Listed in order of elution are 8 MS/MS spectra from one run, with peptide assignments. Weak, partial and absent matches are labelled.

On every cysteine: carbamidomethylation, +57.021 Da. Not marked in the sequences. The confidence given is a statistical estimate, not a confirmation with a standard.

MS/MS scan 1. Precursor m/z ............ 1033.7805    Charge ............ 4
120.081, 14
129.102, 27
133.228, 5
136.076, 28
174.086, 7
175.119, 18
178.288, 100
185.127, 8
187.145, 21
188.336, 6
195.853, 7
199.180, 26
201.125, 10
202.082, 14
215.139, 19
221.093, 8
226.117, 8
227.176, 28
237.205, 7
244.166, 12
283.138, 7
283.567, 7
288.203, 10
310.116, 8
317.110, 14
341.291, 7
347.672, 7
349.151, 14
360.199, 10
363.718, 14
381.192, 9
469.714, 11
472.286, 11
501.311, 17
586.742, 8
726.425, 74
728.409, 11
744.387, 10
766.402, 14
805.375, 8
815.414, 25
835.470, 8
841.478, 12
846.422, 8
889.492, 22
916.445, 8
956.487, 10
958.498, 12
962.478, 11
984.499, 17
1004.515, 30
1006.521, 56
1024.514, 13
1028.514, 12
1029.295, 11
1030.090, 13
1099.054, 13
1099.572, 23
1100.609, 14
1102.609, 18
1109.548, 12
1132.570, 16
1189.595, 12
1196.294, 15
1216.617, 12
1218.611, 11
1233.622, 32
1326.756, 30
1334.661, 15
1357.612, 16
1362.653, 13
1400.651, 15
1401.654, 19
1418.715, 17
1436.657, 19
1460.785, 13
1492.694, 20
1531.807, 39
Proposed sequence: NSDLSPELLHQALLPLTSDNGPLTLEETQDYPQGGVLR at M+1
Confidence: favoured, 75%
Close rivals: NSDLSPELLHQALLPLTSDN(+0.98)GPLTLEETQDYPQGGVLR, outside chance, 10%
A deamidated peptide is hard to tell from a heavier isotope of the unmodified one.
Source protein: Cullin-9 (Cul9, Q80TT8)
Fragment ions (top candidate): 136.076 (immonium Y) | 174.086 (a_2) | 175.119 (y_1) | 202.082 (b_2) | 283.138 (internal PQG) | 288.203 (y_2) | 317.110 (b_3) | 363.718 (y_7^2) | 501.311 (y_5) | 726.425 (y_7) | 766.402 (b_14^2) | 889.492 (y_8) | 958.498 (y_17^2) | 1004.515 (y_9) | 1099.572 (b_21-H2O^2) | 1132.570 (y_10) | 1216.617 (b_11-H2O) | 1233.622 (y_11) | 1362.653 (y_12) | 1418.715 (b_13) | 1531.807 (b_14)

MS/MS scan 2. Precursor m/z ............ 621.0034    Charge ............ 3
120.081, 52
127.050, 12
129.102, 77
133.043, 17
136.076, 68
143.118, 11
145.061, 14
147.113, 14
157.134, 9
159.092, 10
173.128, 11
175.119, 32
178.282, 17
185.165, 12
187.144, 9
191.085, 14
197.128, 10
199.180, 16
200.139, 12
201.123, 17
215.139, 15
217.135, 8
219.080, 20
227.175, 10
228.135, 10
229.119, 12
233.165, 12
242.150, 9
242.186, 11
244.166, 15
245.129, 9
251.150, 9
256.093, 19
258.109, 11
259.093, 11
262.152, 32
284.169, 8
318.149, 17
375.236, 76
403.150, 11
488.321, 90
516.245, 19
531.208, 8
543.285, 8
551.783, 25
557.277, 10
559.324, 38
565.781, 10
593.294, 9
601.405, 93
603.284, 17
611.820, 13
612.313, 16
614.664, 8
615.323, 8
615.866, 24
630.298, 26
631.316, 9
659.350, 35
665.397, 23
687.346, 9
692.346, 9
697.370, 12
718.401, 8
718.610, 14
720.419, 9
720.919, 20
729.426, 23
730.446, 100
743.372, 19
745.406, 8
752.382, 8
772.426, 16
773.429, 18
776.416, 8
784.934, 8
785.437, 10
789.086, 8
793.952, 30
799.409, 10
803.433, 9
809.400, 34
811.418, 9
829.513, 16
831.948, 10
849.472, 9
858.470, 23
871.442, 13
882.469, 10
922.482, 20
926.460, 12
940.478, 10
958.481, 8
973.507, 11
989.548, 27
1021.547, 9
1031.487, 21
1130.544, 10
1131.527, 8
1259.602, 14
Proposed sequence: GSEEQVLKCVELLLSR at M+1
Confidence: secure, 99%
Backbone bonds with an ion: 14 of 15
Source protein: Ankyrin repeat, SAM and basic leucine zipper domain-containing protein 1 (Asz1, Q8VD46)
Fragment ions: 127.050 (b_2-H2O) | 133.043 (immonium C(cam)) | 145.061 (b_2) | 173.128 (internal LS-CO) | 175.119 (y_1) | 199.180 (internal LL-CO) | 200.139 (internal QV-CO) | 201.123 (internal LS) | 227.175 (internal LL) | 228.135 (internal QV) | 229.119 (internal VE) | 242.186 (internal LK) | 245.129 (y_2-NH3) | 256.093 (b_3-H2O) | 258.109 (internal EQ) | 259.093 (internal EE) | 262.152 (y_2) | 375.236 (y_3) | 403.150 (b_4) | 488.321 (y_4) | 516.245 (b_9^2) | 531.208 (b_5) | 559.324 (y_9^2) | 565.781 (b_10^2) | 601.405 (y_5) | 614.664 (p-H2O^3) | 615.866 (y_10^2) | 630.298 (b_11^2) | 665.397 (y_11^2) | 720.419 (y_12-H2O^2) | 720.919 (y_12-NH3^2) | 729.426 (y_12^2) | 730.446 (y_6) | 784.934 (y_13-H2O^2) | 785.437 (y_13-NH3^2) | 793.952 (y_13^2) | 829.513 (y_7) | 849.472 (y_14-H2O^2) | 858.470 (y_14^2) | 871.442 (b_8) | 989.548 (y_8) | 1031.487 (b_9) | 1130.544 (b_10) | 1259.602 (b_11)

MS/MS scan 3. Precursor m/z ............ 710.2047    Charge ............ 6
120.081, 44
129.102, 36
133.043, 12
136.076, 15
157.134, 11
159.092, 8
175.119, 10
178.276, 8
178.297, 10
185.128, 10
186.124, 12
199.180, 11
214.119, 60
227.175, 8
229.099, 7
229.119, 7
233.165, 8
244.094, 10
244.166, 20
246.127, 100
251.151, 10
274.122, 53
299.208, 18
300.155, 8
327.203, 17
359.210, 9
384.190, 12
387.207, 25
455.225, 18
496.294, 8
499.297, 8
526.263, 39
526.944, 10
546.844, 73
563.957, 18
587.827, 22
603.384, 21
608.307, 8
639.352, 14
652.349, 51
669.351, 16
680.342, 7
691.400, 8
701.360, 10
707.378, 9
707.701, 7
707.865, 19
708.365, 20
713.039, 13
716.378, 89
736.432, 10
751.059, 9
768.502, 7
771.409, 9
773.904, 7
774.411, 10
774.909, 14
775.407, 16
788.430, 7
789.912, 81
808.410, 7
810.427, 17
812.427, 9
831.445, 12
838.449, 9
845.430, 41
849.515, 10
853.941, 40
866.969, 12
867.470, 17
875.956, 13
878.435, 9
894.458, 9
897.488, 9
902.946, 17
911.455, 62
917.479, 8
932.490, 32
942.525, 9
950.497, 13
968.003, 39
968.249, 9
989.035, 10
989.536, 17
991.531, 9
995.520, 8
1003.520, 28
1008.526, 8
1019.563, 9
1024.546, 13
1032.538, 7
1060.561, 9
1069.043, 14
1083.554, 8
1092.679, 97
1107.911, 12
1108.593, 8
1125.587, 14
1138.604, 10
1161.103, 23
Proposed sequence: CLIADFSKPEAPLEIHLAMLALDQFQENYNRKPNIR at M+1
Confidence: probable, 90%
Backbone bonds with an ion: 16 of 35
Source protein: Ubiquitin-like modifier-activating enzyme 6 (Uba6, Q8C7R4)
Fragment ions: 120.081 (immonium F) | 133.043 (a_1) | 136.076 (immonium Y) | 157.134 (internal IA-CO) | 175.119 (y_1) | 185.128 (internal IA) | 199.180 (internal LI-CO) | 227.175 (internal LI) | 229.119 (internal LD) | 244.094 (internal DQ) | 246.127 (a_2) | 251.151 (internal IH) | 274.122 (b_2) | 300.155 (internal IAD) | 359.210 (a_3) | 387.207 (b_3) | 499.297 (y_4) | 526.944 (y_12^3) | 587.827 (y_9^2) | 652.349 (y_10^2) | 669.351 (b_18^3) | 707.378 (y_11-H2O^2) | 707.865 (y_11-NH3^2) | 708.365 (y_11-NH3^2+i) | 713.039 (b_19^3) | 716.378 (y_11^2) | 774.411 (b_21^3) | 789.912 (y_12^2) | 845.430 (y_13-NH3^2) | 853.941 (y_13^2) | 902.946 (b_16-NH3^2) | 911.455 (b_16^2) | 968.003 (b_17^2) | 1003.520 (b_18^2) | 1008.526 (y_25^3) | 1069.043 (b_19^2) | 1125.587 (b_20^2) | 1161.103 (b_21^2)

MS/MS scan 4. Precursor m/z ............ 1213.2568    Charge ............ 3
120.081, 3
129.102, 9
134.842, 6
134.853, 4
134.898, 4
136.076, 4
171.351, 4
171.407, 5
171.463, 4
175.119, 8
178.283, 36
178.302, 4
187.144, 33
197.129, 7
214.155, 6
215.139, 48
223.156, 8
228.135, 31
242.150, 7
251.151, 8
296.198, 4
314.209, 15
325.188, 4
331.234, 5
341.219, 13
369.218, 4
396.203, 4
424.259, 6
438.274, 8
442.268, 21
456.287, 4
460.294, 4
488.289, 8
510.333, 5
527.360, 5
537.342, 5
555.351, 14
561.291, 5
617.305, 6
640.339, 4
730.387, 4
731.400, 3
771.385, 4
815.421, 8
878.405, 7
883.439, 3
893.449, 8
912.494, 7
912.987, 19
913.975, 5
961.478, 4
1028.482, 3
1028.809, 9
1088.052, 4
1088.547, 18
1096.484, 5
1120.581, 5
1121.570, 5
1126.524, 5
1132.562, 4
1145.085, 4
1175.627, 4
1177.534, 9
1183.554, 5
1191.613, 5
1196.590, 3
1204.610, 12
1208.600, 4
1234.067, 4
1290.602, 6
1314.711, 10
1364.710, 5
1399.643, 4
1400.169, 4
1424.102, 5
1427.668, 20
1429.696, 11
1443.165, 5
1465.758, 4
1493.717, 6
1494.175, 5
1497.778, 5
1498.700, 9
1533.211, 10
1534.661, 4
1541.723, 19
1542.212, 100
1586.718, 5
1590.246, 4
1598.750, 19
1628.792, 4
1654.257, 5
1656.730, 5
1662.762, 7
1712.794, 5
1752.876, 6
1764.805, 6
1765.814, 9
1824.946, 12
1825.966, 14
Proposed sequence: TLVQLPTSSMLLYYFDHEAPFGPEEMKYSSR at M+1
Confidence: probable, 90%
Backbone bonds with an ion: 12 of 30
Source protein: Tubulin-specific chaperone cofactor E-like protein (Tbcel, Q8C5W3)
Fragment ions: 120.081 (immonium F) | 136.076 (immonium Y) | 175.119 (y_1) | 187.144 (a_2) | 197.129 (b_2-H2O) | 215.139 (b_2) | 296.198 (b_3-H2O) | 314.209 (b_3) | 341.219 (internal LVQ) | 424.259 (b_4-H2O) | 438.274 (internal VQLP) | 442.268 (b_4) | 527.360 (a_5) | 537.342 (b_5-H2O) | 555.351 (b_5) | 640.339 (y_5) | 771.385 (y_6) | 1126.524 (y_9) | 1183.554 (y_10) | 1427.668 (y_12) | 1498.700 (y_13) | 1541.723 (y_26^2) | 1542.212 (y_26^2+i) | 1764.805 (y_15) | 1765.814 (y_15+i)

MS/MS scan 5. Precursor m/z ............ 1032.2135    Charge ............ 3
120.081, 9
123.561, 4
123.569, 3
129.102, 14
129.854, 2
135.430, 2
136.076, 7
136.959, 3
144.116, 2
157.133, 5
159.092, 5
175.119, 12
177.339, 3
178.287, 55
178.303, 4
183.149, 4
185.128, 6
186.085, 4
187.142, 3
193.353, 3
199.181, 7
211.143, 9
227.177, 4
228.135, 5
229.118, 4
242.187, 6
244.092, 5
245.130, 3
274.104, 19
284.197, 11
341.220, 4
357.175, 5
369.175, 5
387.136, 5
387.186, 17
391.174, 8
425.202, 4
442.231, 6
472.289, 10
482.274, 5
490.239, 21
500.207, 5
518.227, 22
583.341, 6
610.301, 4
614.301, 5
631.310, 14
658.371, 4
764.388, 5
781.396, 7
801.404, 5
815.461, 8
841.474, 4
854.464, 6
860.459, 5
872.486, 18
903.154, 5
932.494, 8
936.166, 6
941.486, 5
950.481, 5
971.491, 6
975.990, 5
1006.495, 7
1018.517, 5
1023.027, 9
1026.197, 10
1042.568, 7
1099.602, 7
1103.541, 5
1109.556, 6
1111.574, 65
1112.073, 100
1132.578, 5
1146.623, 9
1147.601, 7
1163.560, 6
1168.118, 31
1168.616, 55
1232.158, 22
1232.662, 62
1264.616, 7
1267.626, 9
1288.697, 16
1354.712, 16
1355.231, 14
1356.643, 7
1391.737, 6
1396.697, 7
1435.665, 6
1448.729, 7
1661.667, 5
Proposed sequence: SGELMIKLPLTVEEVASFGEGSRELFVR at M+1
Confidence: probable, 90%
Backbone bonds with an ion: 9 of 27
Source protein: FYVE and coiled-coil domain-containing protein 1 (Fyco1, Q8VDC1)
Fragment ions: 120.081 (immonium F) | 175.119 (y_1) | 244.092 (internal GEG) | 274.104 (b_3) | 369.175 (b_4-H2O) | 387.186 (b_4) | 482.274 (y_8^2) | 500.207 (b_5-H2O) | 518.227 (b_5) | 583.341 (b_11-H2O^2) | 631.310 (b_6) | 854.464 (b_8-H2O) | 872.486 (b_8) | 1006.495 (y_18^2) | 1026.197 (p-NH3^3) | 1111.574 (y_20^2) | 1112.073 (y_20^2+i) | 1132.578 (y_10-NH3) | 1168.118 (y_21^2) | 1168.616 (y_21^2+i) | 1232.158 (y_22^2) | 1232.662 (y_22^2+i) | 1288.697 (y_23^2)

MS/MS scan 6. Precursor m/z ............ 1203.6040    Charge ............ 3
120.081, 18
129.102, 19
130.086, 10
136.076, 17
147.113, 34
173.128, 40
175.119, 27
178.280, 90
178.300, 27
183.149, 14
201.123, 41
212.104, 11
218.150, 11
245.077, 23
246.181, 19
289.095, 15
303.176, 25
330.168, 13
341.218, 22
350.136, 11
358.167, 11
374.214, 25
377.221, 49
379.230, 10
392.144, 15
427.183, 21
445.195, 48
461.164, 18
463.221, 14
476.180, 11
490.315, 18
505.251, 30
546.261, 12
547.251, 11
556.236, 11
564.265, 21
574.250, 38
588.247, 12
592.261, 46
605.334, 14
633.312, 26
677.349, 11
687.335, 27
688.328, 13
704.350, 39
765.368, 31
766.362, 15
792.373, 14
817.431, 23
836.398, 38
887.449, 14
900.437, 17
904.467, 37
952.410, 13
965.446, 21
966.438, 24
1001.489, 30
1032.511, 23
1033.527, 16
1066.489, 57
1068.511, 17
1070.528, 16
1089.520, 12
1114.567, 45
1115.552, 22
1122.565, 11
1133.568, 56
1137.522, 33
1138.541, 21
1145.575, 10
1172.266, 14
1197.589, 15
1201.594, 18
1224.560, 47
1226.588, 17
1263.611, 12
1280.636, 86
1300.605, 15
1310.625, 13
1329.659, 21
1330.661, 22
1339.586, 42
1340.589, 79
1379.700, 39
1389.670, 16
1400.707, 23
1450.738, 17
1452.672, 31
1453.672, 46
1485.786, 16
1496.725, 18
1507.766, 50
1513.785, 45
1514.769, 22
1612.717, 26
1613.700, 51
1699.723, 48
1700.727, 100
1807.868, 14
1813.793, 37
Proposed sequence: ALTEEERATLSQALCQGELGAVFTQSLAQMAQR at M+1
Confidence: secure, 98%
Backbone bonds with an ion: 21 of 32
Source protein: IQ domain-containing protein N (Iqcn, A0A1D5RMD1)
Fragment ions: 120.081 (immonium F) | 175.119 (y_1) | 303.176 (y_2) | 341.218 (internal LGAV) | 374.214 (y_3) | 505.251 (y_4) | 633.312 (y_5) | 687.335 (y_6-NH3) | 704.350 (y_6) | 817.431 (y_7) | 887.449 (y_8-NH3) | 900.437 (b_8) | 904.467 (y_8) | 1001.489 (b_9) | 1032.511 (y_9) | 1070.528 (b_20-H2O^2) | 1114.567 (b_10) | 1115.552 (y_10-H2O) | 1133.568 (y_10) | 1197.589 (p-NH3^3) | 1201.594 (b_11) | 1263.611 (y_11-NH3) | 1280.636 (y_11) | 1329.659 (b_12) | 1330.661 (b_12+i) | 1379.700 (y_12) | 1400.707 (b_13) | 1450.738 (y_13) | 1485.786 (a_14) | 1507.766 (y_14) | 1513.785 (b_14)

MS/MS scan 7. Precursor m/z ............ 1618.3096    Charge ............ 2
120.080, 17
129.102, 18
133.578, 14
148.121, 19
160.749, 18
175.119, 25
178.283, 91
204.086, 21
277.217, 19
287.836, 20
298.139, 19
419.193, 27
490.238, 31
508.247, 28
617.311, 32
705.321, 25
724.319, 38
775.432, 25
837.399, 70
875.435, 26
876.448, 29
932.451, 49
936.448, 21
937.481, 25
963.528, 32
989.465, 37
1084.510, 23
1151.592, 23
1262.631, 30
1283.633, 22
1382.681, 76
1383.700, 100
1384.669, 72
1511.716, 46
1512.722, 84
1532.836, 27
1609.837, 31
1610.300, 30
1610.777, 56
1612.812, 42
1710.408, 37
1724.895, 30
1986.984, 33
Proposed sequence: STMVAQSQVGFIDFIVEPTFTVLTDMTEK at M+1
Confidence: probable, 90%
Backbone bonds with an ion: 11 of 28
Source protein: Dual specificity calcium/calmodulin-dependent 3',5'-cyclic nucleotide phosphodiesterase 1C (Pde1c, Q64338)
Fragment ions: 120.080 (immonium F) | 129.102 (y_1-H2O) | 419.193 (b_4) | 490.238 (b_5) | 508.247 (y_4) | 705.321 (b_7) | 724.319 (y_6) | 837.399 (y_7) | 932.451 (b_9) | 989.465 (b_10) | 1382.681 (y_12) | 1511.716 (b_14) | 1512.722 (b_14+i) | 1610.777 (y_14)

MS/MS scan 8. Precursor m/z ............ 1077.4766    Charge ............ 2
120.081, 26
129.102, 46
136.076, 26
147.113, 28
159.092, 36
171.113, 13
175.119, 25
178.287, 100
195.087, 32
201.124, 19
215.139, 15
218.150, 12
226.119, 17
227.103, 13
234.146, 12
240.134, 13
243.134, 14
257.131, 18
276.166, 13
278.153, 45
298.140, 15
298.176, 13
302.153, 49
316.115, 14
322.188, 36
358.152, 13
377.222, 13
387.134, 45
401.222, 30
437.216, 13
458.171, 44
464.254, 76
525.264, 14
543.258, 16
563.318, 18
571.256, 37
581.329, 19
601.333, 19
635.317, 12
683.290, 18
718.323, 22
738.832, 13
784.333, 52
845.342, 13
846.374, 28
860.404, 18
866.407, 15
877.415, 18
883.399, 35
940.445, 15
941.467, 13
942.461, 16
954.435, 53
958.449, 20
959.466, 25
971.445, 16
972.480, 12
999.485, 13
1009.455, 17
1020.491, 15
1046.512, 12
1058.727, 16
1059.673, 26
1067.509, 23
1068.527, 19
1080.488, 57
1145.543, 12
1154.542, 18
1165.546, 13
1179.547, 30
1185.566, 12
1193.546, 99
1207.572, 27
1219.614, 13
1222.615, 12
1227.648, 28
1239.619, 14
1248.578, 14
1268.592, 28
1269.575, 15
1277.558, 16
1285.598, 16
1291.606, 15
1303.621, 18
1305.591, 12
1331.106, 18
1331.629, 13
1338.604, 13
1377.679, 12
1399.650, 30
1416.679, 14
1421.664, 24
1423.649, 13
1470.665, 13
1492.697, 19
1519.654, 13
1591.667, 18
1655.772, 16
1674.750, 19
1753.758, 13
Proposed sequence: GLMVYANQVAS(+79.97)DMMVSVMK
Confidence: probable, 95%
Backbone bonds with an ion: 11 of 18
Fragment ions: 129.102 (y_1-H2O) | 136.076 (immonium Y) | 147.113 (y_1) | 171.113 (b_2) | 278.153 (y_2) | 302.153 (b_3) | 377.222 (y_3) | 401.222 (b_4) | 464.254 (y_4) | 563.318 (y_5) | 635.317 (b_6) | 860.404 (b_8-NH3) | 877.415 (b_8) | 940.445 (y_8) | 959.466 (b_9-NH3) | 1009.455 (y_9-H3PO4) | 1080.488 (y_10-H3PO4) | 1179.547 (y_11-H3PO4) | 1277.558 (y_11) | 1421.664 (y_13-H3PO4) | 1492.697 (y_14-H3PO4) | 1519.654 (y_13) | 1591.667 (b_14) | 1655.772 (y_15-H3PO4) | 1753.758 (y_15)

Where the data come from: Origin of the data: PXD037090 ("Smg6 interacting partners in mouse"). Organism of origin: Mus musculus. Sample details: material: chromatoid body from testis; genotype: control (Smg6 floxed, Ngn3-Cre negative); extract: DDX4 immunoprecipitation (chromatoid body isolation). Protease used: trypsin. Acquired on LTQ Orbitrap Elite with HCD.